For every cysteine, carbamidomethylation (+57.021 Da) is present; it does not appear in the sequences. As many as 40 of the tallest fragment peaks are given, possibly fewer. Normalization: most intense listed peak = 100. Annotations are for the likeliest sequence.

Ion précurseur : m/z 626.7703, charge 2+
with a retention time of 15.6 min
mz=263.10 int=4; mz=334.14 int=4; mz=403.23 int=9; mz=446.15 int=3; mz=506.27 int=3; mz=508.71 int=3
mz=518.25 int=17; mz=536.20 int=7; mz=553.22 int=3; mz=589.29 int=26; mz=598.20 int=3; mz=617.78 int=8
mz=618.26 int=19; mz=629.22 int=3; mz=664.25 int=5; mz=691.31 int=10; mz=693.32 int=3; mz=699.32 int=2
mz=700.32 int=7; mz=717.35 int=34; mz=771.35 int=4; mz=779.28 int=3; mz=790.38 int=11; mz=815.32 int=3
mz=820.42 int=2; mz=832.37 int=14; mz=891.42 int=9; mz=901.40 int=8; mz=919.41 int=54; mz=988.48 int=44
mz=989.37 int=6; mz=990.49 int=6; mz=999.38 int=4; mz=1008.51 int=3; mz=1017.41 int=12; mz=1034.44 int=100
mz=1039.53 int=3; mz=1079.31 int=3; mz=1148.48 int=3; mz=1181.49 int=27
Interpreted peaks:
* 403.23 = y3
* 518.25 = y4
* 589.29 = y5
* 717.35 = y6
* 832.37 = y7
* 919.41 = y8
* 1034.44 = y9
* 1181.49 = y10
* 334.14 = b3
* 536.20 = b5
* 664.25 = b6
* 700.32 = y6-NH3
* 901.40 = y8-H2O
* 1017.41 = y9-NH3
* 508.71 = y9-H2O++
* 617.78 = precursor-H2O++
* 618.26 = precursor-NH3++
* 446.15 = int(DSDQ)
Candidate peptides:
1) AFDSDQADIDR (confidence 0.99)
Mods: none | Chemical formula: C51H77N15O22 | Cleavages seen: 8 of 10 | Source protein: RINT-1 family protein (PDIGIT_LOCUS11958, A0A9W4XPF3) | Measured neutral mass: 1251.526 Da | Order not fixed by the main ion series: I9-R11

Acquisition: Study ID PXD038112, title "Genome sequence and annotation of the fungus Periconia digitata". Material from Periconia digitata was analysed. Sample conditions: strain: Y3 (CNCM I-4278); material: mycelium. The proteins were cleaved with trypsin. For these measurements the instrument was timsTOF Pro.